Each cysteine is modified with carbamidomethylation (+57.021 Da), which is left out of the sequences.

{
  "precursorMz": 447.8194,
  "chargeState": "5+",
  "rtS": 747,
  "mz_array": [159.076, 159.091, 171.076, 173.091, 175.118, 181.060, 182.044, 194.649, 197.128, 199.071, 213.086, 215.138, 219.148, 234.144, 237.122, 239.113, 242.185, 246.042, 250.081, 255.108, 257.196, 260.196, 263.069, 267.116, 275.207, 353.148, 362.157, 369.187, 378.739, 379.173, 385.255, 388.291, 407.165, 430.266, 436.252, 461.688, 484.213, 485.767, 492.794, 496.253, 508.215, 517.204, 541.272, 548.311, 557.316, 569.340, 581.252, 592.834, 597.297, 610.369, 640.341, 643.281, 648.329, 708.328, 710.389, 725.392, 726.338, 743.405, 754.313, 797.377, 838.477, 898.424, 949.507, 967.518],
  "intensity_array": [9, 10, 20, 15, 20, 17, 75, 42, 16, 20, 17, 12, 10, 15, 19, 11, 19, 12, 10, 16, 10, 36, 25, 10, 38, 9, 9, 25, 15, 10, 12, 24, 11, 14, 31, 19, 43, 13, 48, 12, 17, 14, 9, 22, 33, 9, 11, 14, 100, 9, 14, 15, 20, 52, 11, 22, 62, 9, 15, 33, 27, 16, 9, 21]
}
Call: DM[Oxidation]QGTHTYTAELDRPDIKK (high)
Mods: oxidation on M2; Theoretical neutral mass: 2234.0637 Da; Explained intensity: 30%; Bond coverage: 8 of 18; Taxon: Mus musculus; Neutral mass: 2234.061 Da; Order taken from the database: D1-M2, Q3-T9, R14-D16
Fragment assignments:
* 275.207 = y2
* 388.291 = y3
* 194.649 = y3(2+)
* 378.739 = y6(2+)
* 436.252 = y7(2+)
* 492.794 = y8(2+)
* 557.316 = y9(2+)
* 592.834 = y10(2+)
* 263.069 = b2
* 257.196 = y2-H2O
* 548.311 = y9-H2O(2+)
* 199.071 = b2-CH4SO
* 517.204 = b9-H2O(2+)
* 369.187 = internal-DRP
* 484.213 = internal-DRPD

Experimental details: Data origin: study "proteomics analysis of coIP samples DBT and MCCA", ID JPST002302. Derived from Mus musculus. Co-immunoprecipitation proteomics from mouse hearts to examine interaction partners of BCKDH complex component DBT and of MCCA in wild type versus mitolnc-deficient mice. Specific antibody pull-downs are compared with IgG control pull-downs, with three biological replicates per group, each analysed as several runs. Experimental condition: genotype: wild type; treatment: anti-MCCA antibody pull-down. The protein sample was treated with trypsin for digestion. Instrument: Q Exactive, HCD.